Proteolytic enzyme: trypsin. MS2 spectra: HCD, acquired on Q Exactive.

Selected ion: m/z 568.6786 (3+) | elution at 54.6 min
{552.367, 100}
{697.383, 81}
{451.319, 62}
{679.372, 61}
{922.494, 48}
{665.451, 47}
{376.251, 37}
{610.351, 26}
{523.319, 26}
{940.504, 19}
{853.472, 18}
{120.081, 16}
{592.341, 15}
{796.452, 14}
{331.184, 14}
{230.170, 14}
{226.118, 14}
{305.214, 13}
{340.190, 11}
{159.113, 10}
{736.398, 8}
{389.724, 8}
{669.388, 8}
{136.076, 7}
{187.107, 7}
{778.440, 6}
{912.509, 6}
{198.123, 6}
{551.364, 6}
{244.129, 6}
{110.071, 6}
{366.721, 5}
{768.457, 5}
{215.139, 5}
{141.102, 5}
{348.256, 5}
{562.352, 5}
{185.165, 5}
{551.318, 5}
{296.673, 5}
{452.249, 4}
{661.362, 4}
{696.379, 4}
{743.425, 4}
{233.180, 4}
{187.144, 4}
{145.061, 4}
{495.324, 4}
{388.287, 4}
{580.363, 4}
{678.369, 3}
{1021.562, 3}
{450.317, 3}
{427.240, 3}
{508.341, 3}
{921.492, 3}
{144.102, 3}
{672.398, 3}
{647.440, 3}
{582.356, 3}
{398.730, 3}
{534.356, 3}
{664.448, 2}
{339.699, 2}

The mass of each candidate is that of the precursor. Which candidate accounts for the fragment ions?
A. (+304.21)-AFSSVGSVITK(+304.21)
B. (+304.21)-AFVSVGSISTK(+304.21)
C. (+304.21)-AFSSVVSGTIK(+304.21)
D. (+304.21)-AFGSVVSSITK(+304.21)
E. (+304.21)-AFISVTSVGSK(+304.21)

A, i.e. (+304.21)-AFSSVGSVITK(+304.21). Number of matched b and y ions: 10 for A, 4 for B, 7 for C, 5 for D and 3 for E.

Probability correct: 99%
Matched peaks: 120.081 [F immonium], 145.061 [internal GS], 159.113 [internal SV-CO], 187.107 [internal SV], 187.144 [internal IT-CO], 215.139 [internal IT], 226.118 [internal SVG-H2O], 244.129 [internal SVG], 305.214 [cleaved tag], 348.256 [a1], 376.251 [b1], 451.319 [y1], 495.324 [a2], 523.319 [b2], 534.356 [y2-H2O], 552.367 [y2], 582.356 [a3], 592.341 [b3-H2O], 610.351 [b3], 647.440 [y3-H2O], 665.451 [y3], 669.388 [a4], 679.372 [b4-H2O], 697.383 [b4], 768.457 [a5], 778.440 [b5-H2O], 796.452 [b5], 853.472 [b6], 912.509 [a7], 922.494 [b7-H2O], 940.504 [b7], 1021.562 [b8-H2O]